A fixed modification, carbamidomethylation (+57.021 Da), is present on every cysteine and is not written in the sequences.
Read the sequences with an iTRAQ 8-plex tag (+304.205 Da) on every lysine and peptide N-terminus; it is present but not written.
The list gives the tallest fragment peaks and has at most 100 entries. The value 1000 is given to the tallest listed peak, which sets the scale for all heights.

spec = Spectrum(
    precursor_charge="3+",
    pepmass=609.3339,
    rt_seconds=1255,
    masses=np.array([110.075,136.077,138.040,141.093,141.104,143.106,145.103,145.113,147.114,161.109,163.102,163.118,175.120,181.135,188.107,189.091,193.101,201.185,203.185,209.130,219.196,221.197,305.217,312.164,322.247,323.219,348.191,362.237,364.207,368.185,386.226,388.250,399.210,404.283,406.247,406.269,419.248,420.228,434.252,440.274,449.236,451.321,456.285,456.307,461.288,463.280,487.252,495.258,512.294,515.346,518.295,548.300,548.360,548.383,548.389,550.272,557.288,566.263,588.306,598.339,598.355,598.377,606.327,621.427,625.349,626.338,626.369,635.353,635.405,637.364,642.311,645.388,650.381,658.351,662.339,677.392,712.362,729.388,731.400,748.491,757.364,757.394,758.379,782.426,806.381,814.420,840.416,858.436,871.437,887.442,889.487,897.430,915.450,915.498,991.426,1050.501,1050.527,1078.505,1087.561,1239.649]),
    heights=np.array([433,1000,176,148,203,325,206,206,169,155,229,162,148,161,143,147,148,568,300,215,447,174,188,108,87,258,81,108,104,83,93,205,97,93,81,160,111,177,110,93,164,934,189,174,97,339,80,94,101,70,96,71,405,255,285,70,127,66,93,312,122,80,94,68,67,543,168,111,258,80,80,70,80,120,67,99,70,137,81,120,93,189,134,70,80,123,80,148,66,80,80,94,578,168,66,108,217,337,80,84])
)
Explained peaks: 451.321 is y1 +K; 635.405 is y3 +SP; 748.491 is y4 +I; 456.285 is y5++ +Y; 463.280 is b2 +TG; 626.338 is b3 +Y; 757.394 is b4 +M; 858.436 is b5 +T; 915.450 is b6 +G; 1078.505 is b7 +Y; 840.416 is b5-H2O; 897.430 is b6-H2O; 598.355 is a3; 729.388 is a4; 1050.527 is a7; 136.077 is Y immonium
Top candidate: TGYMTGYISPK - very high, 99%
Calculated mass: 1824.9905 Da
Observed mass: 1824.980 Da

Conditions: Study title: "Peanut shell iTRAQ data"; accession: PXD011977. The sample was taken from Arachis hypogaea. Sample details: run type: fraction series; material: shell; extract: high-pH reversed-phase peptide fraction; itraq channels: mixed treatment conditions. Protease used: trypsin. The instrument used was TripleTOF 5600.